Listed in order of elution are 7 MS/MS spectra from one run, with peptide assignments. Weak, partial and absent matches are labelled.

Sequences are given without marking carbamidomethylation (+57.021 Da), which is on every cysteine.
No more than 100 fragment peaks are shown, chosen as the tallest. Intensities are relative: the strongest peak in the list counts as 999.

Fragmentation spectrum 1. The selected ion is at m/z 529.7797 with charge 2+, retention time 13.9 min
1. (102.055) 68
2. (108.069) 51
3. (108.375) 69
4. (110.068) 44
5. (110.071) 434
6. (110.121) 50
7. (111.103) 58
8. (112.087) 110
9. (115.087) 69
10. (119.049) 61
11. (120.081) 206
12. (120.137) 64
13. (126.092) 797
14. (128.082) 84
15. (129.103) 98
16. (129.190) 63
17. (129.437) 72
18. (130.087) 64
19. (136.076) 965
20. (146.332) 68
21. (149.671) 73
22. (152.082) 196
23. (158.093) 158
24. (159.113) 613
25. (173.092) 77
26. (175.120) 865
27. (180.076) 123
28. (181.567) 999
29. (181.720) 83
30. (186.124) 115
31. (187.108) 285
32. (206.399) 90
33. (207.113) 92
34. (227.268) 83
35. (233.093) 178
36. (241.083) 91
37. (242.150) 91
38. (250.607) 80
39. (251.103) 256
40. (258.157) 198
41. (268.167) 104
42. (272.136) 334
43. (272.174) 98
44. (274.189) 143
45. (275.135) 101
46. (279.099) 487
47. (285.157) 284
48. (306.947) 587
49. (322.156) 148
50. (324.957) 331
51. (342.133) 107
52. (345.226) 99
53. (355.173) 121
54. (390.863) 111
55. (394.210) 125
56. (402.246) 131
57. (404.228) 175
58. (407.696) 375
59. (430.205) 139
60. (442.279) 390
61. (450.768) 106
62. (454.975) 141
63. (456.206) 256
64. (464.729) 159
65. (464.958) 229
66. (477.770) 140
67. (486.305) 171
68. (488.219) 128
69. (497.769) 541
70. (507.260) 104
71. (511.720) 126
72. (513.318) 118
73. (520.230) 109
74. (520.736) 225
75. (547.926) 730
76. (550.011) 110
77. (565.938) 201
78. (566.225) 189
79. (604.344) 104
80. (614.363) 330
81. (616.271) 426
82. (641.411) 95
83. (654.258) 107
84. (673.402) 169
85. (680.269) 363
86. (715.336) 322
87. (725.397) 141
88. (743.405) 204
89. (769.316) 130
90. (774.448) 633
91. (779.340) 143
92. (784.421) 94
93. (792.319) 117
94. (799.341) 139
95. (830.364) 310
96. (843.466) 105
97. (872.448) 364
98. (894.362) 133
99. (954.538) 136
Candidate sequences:
#1 SVEETAPK(ac)R 99%
Elemental formula: C44H75N13O17; Species: Saccharomyces cerevisiae
Matched peaks: y1 175.120, Imm-K(ac)-17 126.092, a2 159.113, y3 442.279, y7 872.448, y5 614.363, b2 187.108, y6 743.405, y1-17 158.093, y6-18 725.397, y4 513.318, Imm-R-17 112.087, y2 345.226, Imm-E 102.055

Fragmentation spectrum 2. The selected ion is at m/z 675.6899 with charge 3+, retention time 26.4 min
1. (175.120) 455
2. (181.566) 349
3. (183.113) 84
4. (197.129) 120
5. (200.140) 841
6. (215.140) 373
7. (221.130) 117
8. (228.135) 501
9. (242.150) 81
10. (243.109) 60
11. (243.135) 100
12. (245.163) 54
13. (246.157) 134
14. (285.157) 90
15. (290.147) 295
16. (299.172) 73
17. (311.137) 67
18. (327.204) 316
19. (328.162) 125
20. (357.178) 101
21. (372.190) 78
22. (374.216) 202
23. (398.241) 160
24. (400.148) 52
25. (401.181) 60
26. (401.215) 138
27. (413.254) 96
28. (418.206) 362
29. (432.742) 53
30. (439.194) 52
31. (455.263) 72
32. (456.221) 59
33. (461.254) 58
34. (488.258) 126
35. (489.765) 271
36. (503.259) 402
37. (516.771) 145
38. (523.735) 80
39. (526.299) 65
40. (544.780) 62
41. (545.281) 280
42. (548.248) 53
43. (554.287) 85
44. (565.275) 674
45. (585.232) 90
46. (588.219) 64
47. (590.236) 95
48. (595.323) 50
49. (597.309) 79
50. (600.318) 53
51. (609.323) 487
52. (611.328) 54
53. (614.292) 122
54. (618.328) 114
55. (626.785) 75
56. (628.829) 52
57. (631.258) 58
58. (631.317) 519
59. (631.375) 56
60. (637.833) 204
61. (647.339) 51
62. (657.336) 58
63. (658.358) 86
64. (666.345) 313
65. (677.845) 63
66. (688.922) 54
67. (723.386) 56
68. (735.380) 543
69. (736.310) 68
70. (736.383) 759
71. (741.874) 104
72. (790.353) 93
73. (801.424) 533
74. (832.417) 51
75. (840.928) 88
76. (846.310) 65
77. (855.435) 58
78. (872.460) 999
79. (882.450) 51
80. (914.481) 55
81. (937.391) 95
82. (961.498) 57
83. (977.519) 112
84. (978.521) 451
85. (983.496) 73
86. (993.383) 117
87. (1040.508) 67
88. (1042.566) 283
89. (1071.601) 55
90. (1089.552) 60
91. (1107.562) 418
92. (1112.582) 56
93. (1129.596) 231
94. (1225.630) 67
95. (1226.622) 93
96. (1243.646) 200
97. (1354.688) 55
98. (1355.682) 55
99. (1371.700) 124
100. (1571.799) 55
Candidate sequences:
#1 NLVQAQQNSK(ac)AK(ac)QEQAR 90%
Elemental formula: C83H141N29O30; Species: Saccharomyces cerevisiae
Matched peaks: y7 872.460, a2 200.140, y6 801.424, y5 631.317, b2 228.135, y1 175.120, y4 503.259, b3 327.204, y8 1042.566, y9 1129.596, y3 374.216, y10 1243.646, y6^2 401.215, y2 246.157, QAQ internal 328.162, y11 1371.700, y5-17 614.292, y12-17^2 741.874, y10-17 1226.622, y14-18^2 840.928, NSK(ac) internal 372.190, VQA internal 299.172, b9 983.496, b4 455.263, y10-18 1225.630, b5 526.299, y11-17^2 677.845, QAQQ internal 456.221, y7-17 855.435, y9-17 1112.582

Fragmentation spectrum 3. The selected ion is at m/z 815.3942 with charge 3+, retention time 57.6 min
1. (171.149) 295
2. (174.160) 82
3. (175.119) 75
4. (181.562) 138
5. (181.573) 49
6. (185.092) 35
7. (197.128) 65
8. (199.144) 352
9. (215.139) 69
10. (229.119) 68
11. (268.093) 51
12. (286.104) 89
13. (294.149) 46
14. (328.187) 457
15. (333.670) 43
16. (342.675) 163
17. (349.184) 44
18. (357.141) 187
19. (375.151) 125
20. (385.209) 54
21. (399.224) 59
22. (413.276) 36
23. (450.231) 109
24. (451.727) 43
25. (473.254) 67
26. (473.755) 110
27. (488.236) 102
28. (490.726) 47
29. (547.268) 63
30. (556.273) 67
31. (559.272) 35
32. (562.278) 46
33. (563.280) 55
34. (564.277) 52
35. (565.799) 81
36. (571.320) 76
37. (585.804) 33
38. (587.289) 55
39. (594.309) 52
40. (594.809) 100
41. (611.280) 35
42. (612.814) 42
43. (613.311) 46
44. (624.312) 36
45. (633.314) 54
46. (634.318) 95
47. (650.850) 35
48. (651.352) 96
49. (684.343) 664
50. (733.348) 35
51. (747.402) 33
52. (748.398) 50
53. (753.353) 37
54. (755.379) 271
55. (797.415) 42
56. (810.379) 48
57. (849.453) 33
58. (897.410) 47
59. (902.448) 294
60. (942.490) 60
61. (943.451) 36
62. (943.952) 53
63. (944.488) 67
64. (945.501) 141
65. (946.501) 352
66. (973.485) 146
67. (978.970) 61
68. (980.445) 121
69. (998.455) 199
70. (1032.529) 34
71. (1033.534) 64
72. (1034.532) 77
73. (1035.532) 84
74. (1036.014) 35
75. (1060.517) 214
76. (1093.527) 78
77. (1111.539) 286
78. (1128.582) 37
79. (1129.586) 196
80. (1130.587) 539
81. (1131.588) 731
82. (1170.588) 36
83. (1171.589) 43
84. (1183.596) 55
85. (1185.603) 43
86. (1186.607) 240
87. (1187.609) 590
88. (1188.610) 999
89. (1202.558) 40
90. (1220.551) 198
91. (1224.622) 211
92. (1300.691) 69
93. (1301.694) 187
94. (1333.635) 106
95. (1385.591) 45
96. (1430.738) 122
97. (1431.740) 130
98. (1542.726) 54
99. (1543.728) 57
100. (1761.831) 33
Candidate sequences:
#1 (ac)-SSSAIAGHGSTILCSAFAPHTSSR 65%
Matched peaks: y6 684.343, y8 902.448, b12 1111.539, y7 755.379, y10 1060.517, b13 1224.622, b11 998.455, y11 1220.551, b4-18 357.141, y6^2 342.675, y9 973.485, b4 375.151, b11-18 980.445, y4 450.231, y12 1333.635, b5 488.236, b3-18 286.104, b12-18 1093.527, y1 175.119, b12^2 556.273, b12-18^2 547.268, y19^2 978.970, b16 13C 1543.728, y5 587.289, b16 1542.726, y18^2 13C 943.952, b9 810.379, b11-18^2 490.726, b10 897.410, y5^2 294.149, b13^2 13C 613.311, y3 349.184, y6-18^2 333.670, y8^2 451.727, b13^2 612.814, b8 753.353, y18^2 943.451, b6 559.272

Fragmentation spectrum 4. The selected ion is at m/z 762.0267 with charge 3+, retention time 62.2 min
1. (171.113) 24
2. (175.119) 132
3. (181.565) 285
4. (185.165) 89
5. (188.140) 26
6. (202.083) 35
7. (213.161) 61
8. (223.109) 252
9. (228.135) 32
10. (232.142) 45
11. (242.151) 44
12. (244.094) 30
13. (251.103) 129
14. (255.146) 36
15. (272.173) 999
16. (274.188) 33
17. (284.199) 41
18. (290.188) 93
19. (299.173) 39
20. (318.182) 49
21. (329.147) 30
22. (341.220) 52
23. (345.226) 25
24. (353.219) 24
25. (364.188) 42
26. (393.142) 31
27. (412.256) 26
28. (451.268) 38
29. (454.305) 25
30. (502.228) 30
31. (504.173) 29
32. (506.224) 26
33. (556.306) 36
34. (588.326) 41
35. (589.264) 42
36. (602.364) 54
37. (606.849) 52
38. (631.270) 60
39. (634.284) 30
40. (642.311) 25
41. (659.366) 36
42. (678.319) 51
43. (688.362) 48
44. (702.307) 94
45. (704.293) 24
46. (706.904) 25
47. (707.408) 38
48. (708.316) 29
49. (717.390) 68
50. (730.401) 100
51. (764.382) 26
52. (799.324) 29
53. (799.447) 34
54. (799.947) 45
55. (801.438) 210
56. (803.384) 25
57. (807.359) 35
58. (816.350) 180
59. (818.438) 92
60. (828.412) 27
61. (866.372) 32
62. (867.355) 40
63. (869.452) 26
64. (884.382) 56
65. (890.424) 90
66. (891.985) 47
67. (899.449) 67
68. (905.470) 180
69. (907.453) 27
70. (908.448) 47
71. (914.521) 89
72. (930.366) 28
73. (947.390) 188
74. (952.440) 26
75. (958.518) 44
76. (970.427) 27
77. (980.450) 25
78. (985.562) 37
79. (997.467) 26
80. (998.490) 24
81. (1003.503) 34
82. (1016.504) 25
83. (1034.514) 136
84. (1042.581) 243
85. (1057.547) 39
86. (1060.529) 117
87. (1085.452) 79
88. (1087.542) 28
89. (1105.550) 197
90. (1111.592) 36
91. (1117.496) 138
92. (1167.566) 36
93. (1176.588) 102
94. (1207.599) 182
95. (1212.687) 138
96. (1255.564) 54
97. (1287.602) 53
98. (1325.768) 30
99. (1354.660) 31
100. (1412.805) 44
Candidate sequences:
#1 SYLQDNYLK(ac)K(ac)MNAEDDPR 90%
Elemental formula: C98H150N26O35S; Species: Saccharomyces cerevisiae
Matched peaks: y2 272.173, a2 223.109, y8 947.390, y7 816.350, y9 1117.496, y1 175.119, b2 251.103, y6 702.307, y5 631.270, b7 884.382, y10 1287.602, b3 364.188, b5-18 589.264, b7-17 867.355, y2-17 255.146, b9 1167.566, b7-18 866.372, DNY internal 393.142, y4 502.228, y7-17 799.324, y8-17 930.366, DNYL internal 506.224, y15-17^2 952.440, b8 997.467, LK(ac)K(ac) internal 454.305, b6-17 704.293

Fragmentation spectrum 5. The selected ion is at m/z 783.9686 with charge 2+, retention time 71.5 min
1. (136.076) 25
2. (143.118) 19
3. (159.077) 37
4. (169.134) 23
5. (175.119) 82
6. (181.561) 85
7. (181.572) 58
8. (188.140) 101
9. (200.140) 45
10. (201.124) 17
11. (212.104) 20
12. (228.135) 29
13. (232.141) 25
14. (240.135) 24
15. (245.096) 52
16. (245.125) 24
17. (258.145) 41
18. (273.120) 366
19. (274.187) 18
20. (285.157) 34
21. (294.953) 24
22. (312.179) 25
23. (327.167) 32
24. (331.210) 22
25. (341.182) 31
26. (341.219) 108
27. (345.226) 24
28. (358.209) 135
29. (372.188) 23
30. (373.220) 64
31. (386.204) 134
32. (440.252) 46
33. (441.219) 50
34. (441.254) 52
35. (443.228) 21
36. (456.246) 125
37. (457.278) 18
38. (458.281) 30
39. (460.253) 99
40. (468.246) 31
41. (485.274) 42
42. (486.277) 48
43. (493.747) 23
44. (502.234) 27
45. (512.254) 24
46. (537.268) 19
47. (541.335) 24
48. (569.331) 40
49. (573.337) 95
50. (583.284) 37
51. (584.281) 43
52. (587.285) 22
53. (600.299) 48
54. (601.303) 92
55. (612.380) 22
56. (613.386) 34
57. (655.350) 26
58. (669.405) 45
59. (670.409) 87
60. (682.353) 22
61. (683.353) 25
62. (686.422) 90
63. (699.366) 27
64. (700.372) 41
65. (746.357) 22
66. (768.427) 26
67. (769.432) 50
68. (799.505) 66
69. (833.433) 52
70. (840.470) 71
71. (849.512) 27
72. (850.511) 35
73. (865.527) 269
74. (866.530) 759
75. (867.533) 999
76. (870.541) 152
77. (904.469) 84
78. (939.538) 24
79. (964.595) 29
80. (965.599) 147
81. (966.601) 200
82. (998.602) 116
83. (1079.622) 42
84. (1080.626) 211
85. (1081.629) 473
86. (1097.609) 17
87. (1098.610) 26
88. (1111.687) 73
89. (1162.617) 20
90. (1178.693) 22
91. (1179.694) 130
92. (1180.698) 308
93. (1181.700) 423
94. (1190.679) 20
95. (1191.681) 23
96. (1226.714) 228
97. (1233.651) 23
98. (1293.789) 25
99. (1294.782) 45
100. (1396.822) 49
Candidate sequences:
#1 K(ac)K(ac)DLQALILSPTR 90%
Elemental formula: C70H123N19O21; Species: Saccharomyces cerevisiae
Matched peaks: y11 1226.714, y8 870.541, b3 456.246, y9 998.602, b2 341.219, y4 460.253, y5 573.337, y6 686.422, y1 175.119, y10 1111.687, y7 799.505, y3 373.220, b7^2 441.254, y12 1396.822, b4 569.331, b6 768.427, a4 541.335, y4-17 443.228, a1 143.118

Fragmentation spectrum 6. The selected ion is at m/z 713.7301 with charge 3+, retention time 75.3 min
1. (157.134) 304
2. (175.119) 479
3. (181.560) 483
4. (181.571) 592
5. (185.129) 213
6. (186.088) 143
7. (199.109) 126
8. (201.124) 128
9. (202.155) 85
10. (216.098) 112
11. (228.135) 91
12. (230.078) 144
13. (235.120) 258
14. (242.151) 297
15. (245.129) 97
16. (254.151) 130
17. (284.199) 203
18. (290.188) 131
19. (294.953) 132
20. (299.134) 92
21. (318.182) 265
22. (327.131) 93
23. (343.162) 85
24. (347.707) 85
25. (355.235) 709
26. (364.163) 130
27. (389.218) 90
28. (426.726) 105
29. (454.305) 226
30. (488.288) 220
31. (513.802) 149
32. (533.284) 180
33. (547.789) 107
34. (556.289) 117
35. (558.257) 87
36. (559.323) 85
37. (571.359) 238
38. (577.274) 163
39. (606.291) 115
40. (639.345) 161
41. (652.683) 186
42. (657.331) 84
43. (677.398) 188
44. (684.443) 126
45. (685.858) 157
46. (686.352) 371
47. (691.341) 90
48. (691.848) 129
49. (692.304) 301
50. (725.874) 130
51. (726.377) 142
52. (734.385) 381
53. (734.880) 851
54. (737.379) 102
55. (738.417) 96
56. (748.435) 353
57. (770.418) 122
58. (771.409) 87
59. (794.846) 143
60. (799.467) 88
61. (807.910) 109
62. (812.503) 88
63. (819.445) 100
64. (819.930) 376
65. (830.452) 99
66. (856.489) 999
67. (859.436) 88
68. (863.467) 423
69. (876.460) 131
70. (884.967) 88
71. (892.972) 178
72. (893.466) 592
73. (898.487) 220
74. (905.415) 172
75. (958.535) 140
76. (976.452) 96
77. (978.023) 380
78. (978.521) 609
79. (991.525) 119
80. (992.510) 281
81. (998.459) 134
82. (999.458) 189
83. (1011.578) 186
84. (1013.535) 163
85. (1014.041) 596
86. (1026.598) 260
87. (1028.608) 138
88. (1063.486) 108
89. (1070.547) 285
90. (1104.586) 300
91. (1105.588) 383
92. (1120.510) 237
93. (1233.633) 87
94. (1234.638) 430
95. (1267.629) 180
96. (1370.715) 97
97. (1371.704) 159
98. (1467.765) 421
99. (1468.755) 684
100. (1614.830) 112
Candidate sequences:
#1 LAK(ac)FK(ac)PHELENAEFLLR 90%
Elemental formula: C100H155N25O27
Matched peaks: b3 355.235, y15^2 13C 978.521, y1 175.119, y12 1467.765, y12^2 734.385, y15^2 978.023, y6 748.435, a2 157.134, K(ac)FK(ac) internal 488.288, b2 185.129, y5 677.398, y14^2 892.972, y16^2 1013.535, b10^2 639.345, y11^2 685.858, y12-17^2 13C 726.377, PHE internal 364.163, y12-17^2 725.874, y8 991.525, PHELE internal 606.291, y13^2 819.445, y11 1370.715, AK(ac)F internal 389.218, AK(ac)FK(ac) internal 559.323

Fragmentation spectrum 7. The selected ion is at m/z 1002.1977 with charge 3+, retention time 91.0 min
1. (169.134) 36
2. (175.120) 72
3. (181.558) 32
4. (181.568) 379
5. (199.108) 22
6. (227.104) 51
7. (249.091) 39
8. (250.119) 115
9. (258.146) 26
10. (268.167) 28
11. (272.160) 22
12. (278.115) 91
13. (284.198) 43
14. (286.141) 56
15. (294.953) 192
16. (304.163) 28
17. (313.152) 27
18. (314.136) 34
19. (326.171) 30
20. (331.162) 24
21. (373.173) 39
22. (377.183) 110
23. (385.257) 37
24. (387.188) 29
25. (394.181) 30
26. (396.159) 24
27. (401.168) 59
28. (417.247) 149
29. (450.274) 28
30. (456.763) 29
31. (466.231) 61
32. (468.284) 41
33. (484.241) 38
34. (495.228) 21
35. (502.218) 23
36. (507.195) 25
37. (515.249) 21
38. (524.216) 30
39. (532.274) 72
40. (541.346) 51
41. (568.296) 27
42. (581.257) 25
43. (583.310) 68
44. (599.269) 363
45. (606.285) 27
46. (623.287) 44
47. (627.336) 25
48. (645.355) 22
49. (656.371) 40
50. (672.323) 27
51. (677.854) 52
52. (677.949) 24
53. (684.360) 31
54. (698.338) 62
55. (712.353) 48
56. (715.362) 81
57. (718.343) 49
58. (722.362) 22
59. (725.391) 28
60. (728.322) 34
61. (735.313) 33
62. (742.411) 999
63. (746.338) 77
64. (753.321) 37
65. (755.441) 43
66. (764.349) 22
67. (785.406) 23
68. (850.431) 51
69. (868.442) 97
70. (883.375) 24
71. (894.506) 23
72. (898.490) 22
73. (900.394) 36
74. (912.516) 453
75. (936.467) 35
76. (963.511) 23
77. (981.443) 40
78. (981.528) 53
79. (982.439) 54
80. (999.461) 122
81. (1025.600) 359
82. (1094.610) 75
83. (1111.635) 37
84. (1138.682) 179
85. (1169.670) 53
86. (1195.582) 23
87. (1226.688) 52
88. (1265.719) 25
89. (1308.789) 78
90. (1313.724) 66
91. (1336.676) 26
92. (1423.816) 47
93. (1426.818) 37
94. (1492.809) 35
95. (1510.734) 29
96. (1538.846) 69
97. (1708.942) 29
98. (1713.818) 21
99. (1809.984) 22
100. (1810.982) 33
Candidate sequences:
#1 NYVQTM(ox)FVPVTK(ac)DDK(ac)LLK(ac)PLDLER 90%
Elemental formula: C136H218N32O42S; Species: Saccharomyces cerevisiae
Matched peaks: y6 742.411, y7 912.516, y8 1025.600, y9 1138.682, y3 417.247, b8 999.461, a2 250.119, b3 377.183, b2 278.115, y10 1308.789, y1 175.120, y4 532.274, y12 1538.846, PVTK(ac)D internal 583.310, PVTK(ac)DD internal 698.338, K(ac)DD internal 401.168, K(ac)D internal 286.141, b8-17 982.439, y11 1423.816, K(ac)L internal 284.198, PVTK(ac) internal 468.284, b8-18 981.443, TM(ox) internal 249.091, b6 753.321, b7 900.394, y14 13C 1810.982, b6-18 735.313, M(ox)FV internal 394.181, QTM(ox)F internal 524.216, PLD internal 326.171, y7^2 456.763, y13 1708.942, TK(ac)D internal 387.188, K(ac)P internal 268.167, y2 304.163, y6-17 725.391, b5 606.285, PLDLE internal 568.296, K(ac)D-28 internal 258.146, TM(ox)F internal 396.159, b7-17 883.375, y7-18 894.506, TK(ac)DD internal 502.218, b10 1195.582, TK(ac) internal 272.160, y14 1809.984, y5 645.355, TM(ox)FV internal 495.228, y4-17 515.249

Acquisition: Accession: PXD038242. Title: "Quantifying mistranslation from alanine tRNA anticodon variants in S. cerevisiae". Sample origin: Saccharomyces cerevisiae. Recorded for this sample: material: cells; medium: medium lacking leucine and uracil. Cleavage enzyme: trypsin. MS instrument: Orbitrap Eclipse | fragmentation: HCD.